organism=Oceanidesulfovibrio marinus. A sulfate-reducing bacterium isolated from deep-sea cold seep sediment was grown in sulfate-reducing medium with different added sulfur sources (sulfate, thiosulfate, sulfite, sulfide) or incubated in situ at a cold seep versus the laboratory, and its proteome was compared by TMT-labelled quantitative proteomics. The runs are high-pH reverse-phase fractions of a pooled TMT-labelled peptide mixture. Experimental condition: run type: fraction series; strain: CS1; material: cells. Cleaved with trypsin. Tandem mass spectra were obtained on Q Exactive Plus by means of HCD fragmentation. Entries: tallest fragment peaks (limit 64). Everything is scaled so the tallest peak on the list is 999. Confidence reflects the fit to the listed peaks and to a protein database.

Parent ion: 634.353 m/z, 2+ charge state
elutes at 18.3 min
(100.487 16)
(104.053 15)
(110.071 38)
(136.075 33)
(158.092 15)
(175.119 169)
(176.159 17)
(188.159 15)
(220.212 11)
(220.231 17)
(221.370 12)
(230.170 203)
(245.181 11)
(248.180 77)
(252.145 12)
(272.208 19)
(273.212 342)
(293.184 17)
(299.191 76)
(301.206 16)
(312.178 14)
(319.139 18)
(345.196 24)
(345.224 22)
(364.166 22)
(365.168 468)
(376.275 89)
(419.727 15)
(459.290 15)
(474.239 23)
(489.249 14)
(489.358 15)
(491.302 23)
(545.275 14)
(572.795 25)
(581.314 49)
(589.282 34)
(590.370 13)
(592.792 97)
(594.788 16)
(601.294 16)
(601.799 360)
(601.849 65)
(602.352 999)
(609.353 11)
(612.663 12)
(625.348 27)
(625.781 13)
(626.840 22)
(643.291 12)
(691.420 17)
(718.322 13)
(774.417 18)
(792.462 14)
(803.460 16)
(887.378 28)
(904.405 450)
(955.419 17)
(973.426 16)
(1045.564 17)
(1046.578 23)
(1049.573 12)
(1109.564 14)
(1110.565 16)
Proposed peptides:
- (+229.16)-DEASM(+15.99)IK(+229.16): probable, 90%
Protein's organism: Oceanidesulfovibrio marinus
Observed mass: 1266.691 Da
Residues whose order the peaks leave open: S4-M5
Interpreted peaks:
376.275	y1
489.358	y2
345.196	b1
474.239	b2
545.275	b3
602.352	p-CH4SO²⁺
625.348	p-H2O²⁺
104.053	imm M
230.170	cleaved tag